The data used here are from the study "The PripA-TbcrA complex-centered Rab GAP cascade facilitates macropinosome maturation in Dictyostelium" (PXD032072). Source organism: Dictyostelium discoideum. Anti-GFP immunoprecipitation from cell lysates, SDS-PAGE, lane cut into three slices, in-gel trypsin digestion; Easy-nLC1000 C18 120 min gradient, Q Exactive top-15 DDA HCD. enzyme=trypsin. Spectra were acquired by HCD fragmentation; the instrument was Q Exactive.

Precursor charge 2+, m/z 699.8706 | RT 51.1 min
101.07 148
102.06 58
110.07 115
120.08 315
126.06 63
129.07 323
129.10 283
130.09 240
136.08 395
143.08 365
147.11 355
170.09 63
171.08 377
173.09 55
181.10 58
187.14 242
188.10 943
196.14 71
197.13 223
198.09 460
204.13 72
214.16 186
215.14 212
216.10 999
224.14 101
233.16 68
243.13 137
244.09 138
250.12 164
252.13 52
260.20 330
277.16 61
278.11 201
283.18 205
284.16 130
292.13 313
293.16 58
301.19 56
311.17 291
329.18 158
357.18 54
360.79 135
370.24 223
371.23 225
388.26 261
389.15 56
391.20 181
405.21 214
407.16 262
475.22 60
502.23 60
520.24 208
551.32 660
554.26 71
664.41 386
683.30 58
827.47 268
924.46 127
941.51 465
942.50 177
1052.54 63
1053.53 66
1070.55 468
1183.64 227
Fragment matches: 147.11 -> y1; 260.20 -> y2; 388.26 -> y3; 551.32 -> y4; 664.41 -> y5; 827.47 -> y6; 941.51 -> y7; 1070.55 -> y8; 1183.64 -> y9; 216.10 -> b2; 329.18 -> b3; 129.10 -> y1-H2O; 130.09 -> y1-NH3; 370.24 -> y3-H2O; 371.23 -> y3-NH3; 1052.54 -> y8-H2O; 1053.53 -> y8-NH3; 198.09 -> b2-H2O; 311.17 -> b3-H2O; 554.26 -> b5-H2O; 188.10 -> a2; 301.19 -> a3; 187.14 -> int TL-CO; 197.13 -> int TL-H2O; 215.14 -> int TL; 243.13 -> int LE; 244.09 -> int EN; 250.12 -> int NY-CO; 277.16 -> int YI; 278.11 -> int NY; 292.13 -> int YQ; 357.18 -> int LEN; 389.15 -> int ENY-H2O; 391.20 -> int NYI; 405.21 -> int IYQ; 407.16 -> int ENY; 520.24 -> int LENY; 101.07 -> Q immonium; 102.06 -> E immonium; 136.08 -> Y immonium
Leading candidate: NTLENYIYQIK
Assignment confidence: 0.99
PTMs: none
Elemental formula: C64H99N15O20
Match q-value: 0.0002
Organism: Dictyostelium discoideum
Neutral mass: 1397.727 Da